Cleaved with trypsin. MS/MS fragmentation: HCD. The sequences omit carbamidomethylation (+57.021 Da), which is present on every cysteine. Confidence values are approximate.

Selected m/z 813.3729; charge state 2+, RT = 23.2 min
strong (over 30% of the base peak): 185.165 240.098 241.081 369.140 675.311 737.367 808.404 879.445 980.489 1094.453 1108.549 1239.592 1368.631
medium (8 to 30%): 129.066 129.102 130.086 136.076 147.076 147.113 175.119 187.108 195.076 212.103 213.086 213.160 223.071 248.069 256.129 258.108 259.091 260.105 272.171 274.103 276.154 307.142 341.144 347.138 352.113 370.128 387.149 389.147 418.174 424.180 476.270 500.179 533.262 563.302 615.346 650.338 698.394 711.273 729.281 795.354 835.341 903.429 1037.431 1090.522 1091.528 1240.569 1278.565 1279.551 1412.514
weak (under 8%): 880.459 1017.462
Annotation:
y1+ +K: 147.113
y2+ +E: 276.154
y4+ +SL: 476.270
y5+ +S: 563.302
y6+ +S: 650.338
y7+ +S: 737.367
y8+ +A: 808.404
y9+ +A: 879.445
y10+ +T: 980.489
y11+ +Q: 1108.549
y12+ +M: 1239.592
y13+ +E: 1368.631
b2+ +EQ: 258.108
b3+ +E: 387.149
y1-H2O+: 129.102
y1-NH3+: 130.086
y11-NH3+: 1091.528
b2-H2O+: 240.098
b2-NH3+: 241.081
b3-H2O+: 369.140
b3-NH3+: 370.128
b4-H2O+: 500.179
b6-H2O+: 729.281
internal MQ: 260.105
internal QEM: 389.147
Top hit: EQEMQTAASSSSLEK
Assignment confidence: confident
Molecular formula: C64H108N18O29S
Theoretical neutral mass: 1624.7250 Da
Explained intensity: 59%
Cleavage: one end was not made by the enzyme
Residues whose order the peaks leave open: E1-Q2, S12-L13